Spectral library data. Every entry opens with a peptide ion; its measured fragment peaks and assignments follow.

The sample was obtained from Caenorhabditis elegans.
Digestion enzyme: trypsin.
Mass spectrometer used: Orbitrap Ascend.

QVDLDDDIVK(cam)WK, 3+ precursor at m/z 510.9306
• peak_mz 110.071 | ab 112
• peak_mz 120.081 | ab 345
• peak_mz 129.102 | ab 118 | label y1-H2O
• peak_mz 130.086 | ab 75 | label y1-NH3
• peak_mz 136.076 | ab 501
• peak_mz 143.477 | ab 103
• peak_mz 147.113 | ab 143 | label y1
• peak_mz 157.133 | ab 271
• peak_mz 175.119 | ab 91
• peak_mz 182.129 | ab 74
• peak_mz 183.113 | ab 885
• peak_mz 185.128 | ab 162
• peak_mz 186.124 | ab 130
• peak_mz 200.139 | ab 246 | label a2
• peak_mz 201.123 | ab 519 | label internal DL-CO
• peak_mz 210.123 | ab 80 | label b2-H2O
• peak_mz 211.107 | ab 178 | label b2-NH3
• peak_mz 228.134 | ab 73 | label b2
• peak_mz 229.118 | ab 118 | label internal DL
• peak_mz 299.139 | ab 75
• peak_mz 309.193 | ab 91 | label y4^2
• peak_mz 326.134 | ab 141 | label b3-NH3
• peak_mz 333.192 | ab 261 | label y2
• peak_mz 344.145 | ab 88 | label internal DLD
• peak_mz 346.088 | ab 164 | label internal DDD
• peak_mz 365.734 | ab 108 | label y5^2
• peak_mz 419.239 | ab 122
• peak_mz 423.213 | ab 94
• peak_mz 435.212 | ab 100
• peak_mz 438.234 | ab 90 | label b4-H2O
• peak_mz 459.170 | ab 131 | label internal DLDD
• peak_mz 480.762 | ab 112 | label y7^2
• peak_mz 504.928 | ab 1000 | label p-H2O^3
• peak_mz 508.571 | ab 111
• peak_mz 518.309 | ab 617 | label y3
• peak_mz 538.275 | ab 645 | label y8^2
• peak_mz 553.009 | ab 97
• peak_mz 553.259 | ab 186 | label b5-H2O
• peak_mz 578.739 | ab 82
• peak_mz 580.764 | ab 136
• peak_mz 581.013 | ab 141
• peak_mz 594.817 | ab 269 | label y9^2
• peak_mz 617.377 | ab 866 | label y4
• peak_mz 618.649 | ab 76
• peak_mz 637.319 | ab 83
• peak_mz 640.300 | ab 90
• peak_mz 643.322 | ab 84 | label y10-H2O^2
• peak_mz 652.330 | ab 771 | label y10^2
• peak_mz 668.289 | ab 157 | label b6-H2O
• peak_mz 695.384 | ab 310
• peak_mz 730.461 | ab 217 | label y5
• peak_mz 756.335 | ab 123
• peak_mz 757.391 | ab 99
• peak_mz 762.352 | ab 188
• peak_mz 783.316 | ab 642 | label b7-H2O
• peak_mz 801.322 | ab 87 | label b7
• peak_mz 820.904 | ab 101
• peak_mz 845.489 | ab 133 | label y6
• peak_mz 869.420 | ab 136
• peak_mz 870.924 | ab 90
• peak_mz 883.415 | ab 98
• peak_mz 896.398 | ab 157 | label b8-H2O
• peak_mz 960.515 | ab 154 | label y7
• peak_mz 1075.542 | ab 212 | label y8
Estimated probability: 90%